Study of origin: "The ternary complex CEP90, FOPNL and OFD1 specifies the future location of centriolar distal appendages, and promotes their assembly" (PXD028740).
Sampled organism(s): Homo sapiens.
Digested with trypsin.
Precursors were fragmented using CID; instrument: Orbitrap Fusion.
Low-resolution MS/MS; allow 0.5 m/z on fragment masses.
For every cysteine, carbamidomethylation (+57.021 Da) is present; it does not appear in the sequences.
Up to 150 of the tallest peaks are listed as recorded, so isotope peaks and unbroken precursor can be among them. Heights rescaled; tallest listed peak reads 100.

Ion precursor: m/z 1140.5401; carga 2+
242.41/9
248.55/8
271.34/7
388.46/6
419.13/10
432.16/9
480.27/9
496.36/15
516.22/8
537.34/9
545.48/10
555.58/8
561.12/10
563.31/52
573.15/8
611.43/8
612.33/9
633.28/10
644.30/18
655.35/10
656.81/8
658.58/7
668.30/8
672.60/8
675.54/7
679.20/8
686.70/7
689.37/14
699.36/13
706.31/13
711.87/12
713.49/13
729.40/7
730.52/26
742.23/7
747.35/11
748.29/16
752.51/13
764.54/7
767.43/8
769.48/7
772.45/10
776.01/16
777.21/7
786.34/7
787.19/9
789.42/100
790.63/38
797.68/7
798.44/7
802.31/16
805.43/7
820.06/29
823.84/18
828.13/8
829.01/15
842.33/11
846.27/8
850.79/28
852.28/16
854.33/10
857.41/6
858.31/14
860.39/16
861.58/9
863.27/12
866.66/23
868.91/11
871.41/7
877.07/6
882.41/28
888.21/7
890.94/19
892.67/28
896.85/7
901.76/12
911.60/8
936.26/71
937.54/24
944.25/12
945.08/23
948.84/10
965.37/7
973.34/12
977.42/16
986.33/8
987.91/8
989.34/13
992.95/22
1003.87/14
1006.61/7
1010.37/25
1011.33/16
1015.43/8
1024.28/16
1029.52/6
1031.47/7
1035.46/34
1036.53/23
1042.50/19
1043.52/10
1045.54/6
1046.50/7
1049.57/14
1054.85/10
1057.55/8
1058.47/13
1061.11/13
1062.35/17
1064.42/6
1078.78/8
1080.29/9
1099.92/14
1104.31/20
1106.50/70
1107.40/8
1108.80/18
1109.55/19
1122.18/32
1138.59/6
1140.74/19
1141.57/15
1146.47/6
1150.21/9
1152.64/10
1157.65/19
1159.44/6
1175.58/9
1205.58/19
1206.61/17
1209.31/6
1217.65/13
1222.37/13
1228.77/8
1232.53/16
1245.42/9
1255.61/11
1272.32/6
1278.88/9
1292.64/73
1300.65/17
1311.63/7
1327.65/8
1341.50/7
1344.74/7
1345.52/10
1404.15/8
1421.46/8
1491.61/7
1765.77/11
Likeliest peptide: SVISEQSEQSVAVM(ox)PEPSMTK, probability 99%
Mods: oxidation on M14
Chemical formula: C94H158N24O37S2
Protein: Protein SON (SON, P18583)
Position in protein: 220-240
Species: Homo sapiens
Specificity: one end was not made by the enzyme
Stretches of unproven order: S1-E5, S7-E8, P15-E16, P17-K21
Peak assignments: b5 at 516.22 | y5 at 563.31 | b6 at 644.30 | y7 at 789.42 | b8-H2O at 842.33 | b8 at 860.39 | b8 isotope at 861.58 | y8 at 936.26 | y9 at 1035.46 | y9 isotope at 1036.53 | b10-H2O at 1057.55 | b10-NH3 at 1058.47 | y10 at 1106.50 | y10 isotope at 1107.40 | y11 at 1205.58 | y11 isotope at 1206.61 | y12 at 1292.64 | b13-NH3 at 1327.65 | b13 at 1344.74 | b14 at 1491.61